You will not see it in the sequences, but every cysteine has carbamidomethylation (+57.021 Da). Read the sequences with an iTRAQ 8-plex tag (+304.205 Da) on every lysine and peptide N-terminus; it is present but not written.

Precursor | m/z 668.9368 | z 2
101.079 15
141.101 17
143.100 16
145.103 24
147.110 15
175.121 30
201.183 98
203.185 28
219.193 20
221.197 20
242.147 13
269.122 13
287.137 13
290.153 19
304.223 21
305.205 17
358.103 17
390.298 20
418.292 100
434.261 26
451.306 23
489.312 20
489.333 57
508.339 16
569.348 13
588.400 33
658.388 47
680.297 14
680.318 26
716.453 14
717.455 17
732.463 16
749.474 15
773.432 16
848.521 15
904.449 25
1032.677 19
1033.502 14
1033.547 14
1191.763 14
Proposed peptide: LAVQIGK (95%)
Intensity explained: 30%
Neutral mass: 1335.859 Da
Order taken from the database: none
Peak annotations: 418.292 = b1, 489.333 = b2, 588.400 = b3, 451.306 = y1, 390.298 = a1, 508.339 = y2, 732.463 = y4-NH3, 749.474 = y4, 716.453 = b4

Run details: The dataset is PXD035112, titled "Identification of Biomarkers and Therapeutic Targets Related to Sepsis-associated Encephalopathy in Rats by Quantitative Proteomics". This sample is of Rattus norvegicus origin. Conditions of this sample: strain: Sprague-Dawley; material: whole brain tissue; time: 24 h after surgery; mixed groups: cecal ligation and puncture sepsis and sham surgery. The protease used was trypsin. The instrument was TripleTOF 5600.